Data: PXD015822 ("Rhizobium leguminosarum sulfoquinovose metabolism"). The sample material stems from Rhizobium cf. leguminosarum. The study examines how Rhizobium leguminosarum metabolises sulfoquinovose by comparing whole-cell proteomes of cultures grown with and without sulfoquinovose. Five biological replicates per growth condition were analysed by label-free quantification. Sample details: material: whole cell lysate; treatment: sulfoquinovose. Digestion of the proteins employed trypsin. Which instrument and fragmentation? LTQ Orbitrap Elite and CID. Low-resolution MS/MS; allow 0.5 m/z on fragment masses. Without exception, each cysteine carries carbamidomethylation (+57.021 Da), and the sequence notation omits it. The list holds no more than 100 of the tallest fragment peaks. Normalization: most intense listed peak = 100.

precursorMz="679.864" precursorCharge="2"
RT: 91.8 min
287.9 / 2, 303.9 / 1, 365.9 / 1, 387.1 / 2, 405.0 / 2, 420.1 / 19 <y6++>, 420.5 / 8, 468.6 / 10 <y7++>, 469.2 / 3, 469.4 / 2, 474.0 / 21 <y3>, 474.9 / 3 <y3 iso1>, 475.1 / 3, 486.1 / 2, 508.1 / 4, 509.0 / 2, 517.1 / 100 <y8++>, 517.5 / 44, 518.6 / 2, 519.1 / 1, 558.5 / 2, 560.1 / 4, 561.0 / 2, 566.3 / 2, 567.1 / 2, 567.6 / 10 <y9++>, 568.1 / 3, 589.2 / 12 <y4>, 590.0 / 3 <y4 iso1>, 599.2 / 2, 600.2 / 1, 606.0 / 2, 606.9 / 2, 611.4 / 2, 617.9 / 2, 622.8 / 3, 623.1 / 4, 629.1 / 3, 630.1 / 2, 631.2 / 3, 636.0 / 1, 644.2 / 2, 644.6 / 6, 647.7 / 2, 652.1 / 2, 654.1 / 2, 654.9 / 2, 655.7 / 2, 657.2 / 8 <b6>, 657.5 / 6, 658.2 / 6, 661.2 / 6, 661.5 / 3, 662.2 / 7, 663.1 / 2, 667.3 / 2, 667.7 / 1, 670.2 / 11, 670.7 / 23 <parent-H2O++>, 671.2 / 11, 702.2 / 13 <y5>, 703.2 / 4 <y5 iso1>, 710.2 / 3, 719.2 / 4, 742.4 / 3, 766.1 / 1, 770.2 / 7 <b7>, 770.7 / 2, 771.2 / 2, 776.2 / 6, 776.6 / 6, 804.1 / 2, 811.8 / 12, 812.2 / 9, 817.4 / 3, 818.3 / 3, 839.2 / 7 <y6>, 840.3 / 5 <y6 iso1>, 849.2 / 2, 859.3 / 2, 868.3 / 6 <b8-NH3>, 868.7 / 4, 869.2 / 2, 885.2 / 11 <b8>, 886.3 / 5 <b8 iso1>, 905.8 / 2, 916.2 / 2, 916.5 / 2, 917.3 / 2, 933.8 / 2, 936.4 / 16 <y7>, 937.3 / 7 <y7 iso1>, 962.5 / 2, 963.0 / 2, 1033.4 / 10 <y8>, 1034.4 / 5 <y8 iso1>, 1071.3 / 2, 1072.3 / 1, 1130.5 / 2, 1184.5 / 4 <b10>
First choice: [Gln->pyro-Glu]-QLTPPHLDWLR (0.99)
Monoisotopic mass: 1357.7143 Da; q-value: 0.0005; Source protein: Metallophosphoesterase family protein (HLI17_29120, A0A7Y2W8Z9); Residues: 85-95; Measured neutral mass: 1357.713 Da; Residues whose order the peaks leave open: Q1-L2, W9-L10